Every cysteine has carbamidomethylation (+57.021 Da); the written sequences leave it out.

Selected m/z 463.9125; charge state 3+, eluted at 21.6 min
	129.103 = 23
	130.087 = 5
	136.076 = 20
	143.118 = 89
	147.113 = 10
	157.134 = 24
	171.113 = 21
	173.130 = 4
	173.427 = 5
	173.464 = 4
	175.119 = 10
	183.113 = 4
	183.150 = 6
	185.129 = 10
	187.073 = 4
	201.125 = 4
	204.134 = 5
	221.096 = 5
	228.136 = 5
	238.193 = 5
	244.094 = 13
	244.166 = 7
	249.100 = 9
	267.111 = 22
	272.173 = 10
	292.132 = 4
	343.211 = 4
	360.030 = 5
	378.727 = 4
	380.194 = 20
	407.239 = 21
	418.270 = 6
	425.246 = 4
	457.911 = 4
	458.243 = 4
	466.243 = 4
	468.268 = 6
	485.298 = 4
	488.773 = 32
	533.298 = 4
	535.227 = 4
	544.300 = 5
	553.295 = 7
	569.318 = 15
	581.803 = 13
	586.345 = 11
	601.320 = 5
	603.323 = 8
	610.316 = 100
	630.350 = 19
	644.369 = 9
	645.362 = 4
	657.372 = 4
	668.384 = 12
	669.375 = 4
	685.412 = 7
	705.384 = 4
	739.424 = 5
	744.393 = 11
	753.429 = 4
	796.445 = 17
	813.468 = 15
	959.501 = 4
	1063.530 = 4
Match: GIGGEYGAVTGRPR, 99%
Modifications: none | Formula: C59H96N20O19 | Monoisotopic mass: 1388.7161 Da | Explained intensity: 64% | Bond coverage: 11 of 13 | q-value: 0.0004 | Protein: Adenylosuccinate synthetase (purA, O68581) | Species: Fusobacterium nucleatum | Precursor neutral mass: 1388.716 Da | Residues the ladder does not order: G1-I2, G11-R12
Peak annotations: 175.12 y1 | 272.17 y2 | 485.30 y4 | 586.35 y5 | 685.41 y6 | 343.21 y6^2 | 378.73 y7^2 | 813.47 y8 | 407.24 y8^2 | 488.77 y9^2 | 553.30 y10^2 | 581.80 y11^2 | 610.32 y12^2 | 171.11 b2 | 228.14 b3 | 468.27 y4-NH3 | 569.32 y5-NH3 | 668.38 y6-NH3 | 739.42 y7-NH3 | 796.45 y8-NH3 | 959.50 y9-NH3 | 143.12 a2 | 457.91 precursor-H2O^3 | 458.24 precursor-NH3^3 | 173.13 internal VT-CO | 183.11 internal VT-H2O | 187.07 internal GE | 201.13 internal VT | 244.09 internal GGE | 292.13 internal YGA | 136.08 imm. Y

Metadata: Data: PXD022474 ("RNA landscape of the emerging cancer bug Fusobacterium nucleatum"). The sample comes from Fusobacterium nucleatum subsp. nucleatum ATCC 23726. Experimental condition: strain: ATCC 23726. Proteins were digested with trypsin. Acquired on Orbitrap Fusion with HCD.